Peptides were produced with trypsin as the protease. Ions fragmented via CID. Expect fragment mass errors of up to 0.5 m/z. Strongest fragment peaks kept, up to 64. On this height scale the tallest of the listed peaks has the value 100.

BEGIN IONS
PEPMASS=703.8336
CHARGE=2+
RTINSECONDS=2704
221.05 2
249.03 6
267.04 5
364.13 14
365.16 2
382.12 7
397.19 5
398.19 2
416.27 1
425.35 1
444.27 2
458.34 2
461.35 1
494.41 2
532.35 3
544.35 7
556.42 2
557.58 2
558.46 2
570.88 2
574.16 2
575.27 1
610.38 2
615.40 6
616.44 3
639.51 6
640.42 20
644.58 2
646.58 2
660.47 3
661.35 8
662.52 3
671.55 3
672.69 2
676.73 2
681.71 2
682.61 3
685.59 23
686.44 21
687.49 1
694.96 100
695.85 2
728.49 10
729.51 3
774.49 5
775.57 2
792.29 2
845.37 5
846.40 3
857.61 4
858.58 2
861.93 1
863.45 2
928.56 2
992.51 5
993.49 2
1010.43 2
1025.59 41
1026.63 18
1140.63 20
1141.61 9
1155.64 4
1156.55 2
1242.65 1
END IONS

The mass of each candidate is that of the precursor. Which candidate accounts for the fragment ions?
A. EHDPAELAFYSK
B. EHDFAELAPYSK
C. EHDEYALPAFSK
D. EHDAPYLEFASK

Option A: EHDPAELAFYSK.

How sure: 99%
Peaks accounted for:
m/z 694.96: p-H2O²⁺
m/z 1025.59: y9
m/z 1140.63: y10
m/z 1026.63: y9 M+1
m/z 364.13: b3-H2O
m/z 728.49: y6
m/z 1141.61: y10 M+1
m/z 661.35: b6-H2O
m/z 544.35: y4
m/z 382.12: b3
m/z 615.40: y5
m/z 249.03: b2-H2O
m/z 639.51: y11²⁺
m/z 845.37: b8-H2O
m/z 267.04: b2
m/z 774.49: b7-H2O
m/z 397.19: y3
m/z 992.51: b9-H2O
m/z 857.61: y7
m/z 1155.64: b10-H2O
m/z 532.35: b5-H2O
m/z 729.51: y6 M+1
m/z 662.52: b6-H2O M+1
m/z 846.40: b8-H2O M+1
m/z 616.44: y5 M+1
m/z 928.56: y8
m/z 993.49: b9-H2O M+1
m/z 365.16: b3-H2O M+1
m/z 863.45: b8
m/z 1156.55: b10-H2O M+1
m/z 570.88: y10²⁺
m/z 775.57: b7-H2O M+1
m/z 398.19: y3 M+1
m/z 858.58: y7 M+1
m/z 1242.65: b11-H2O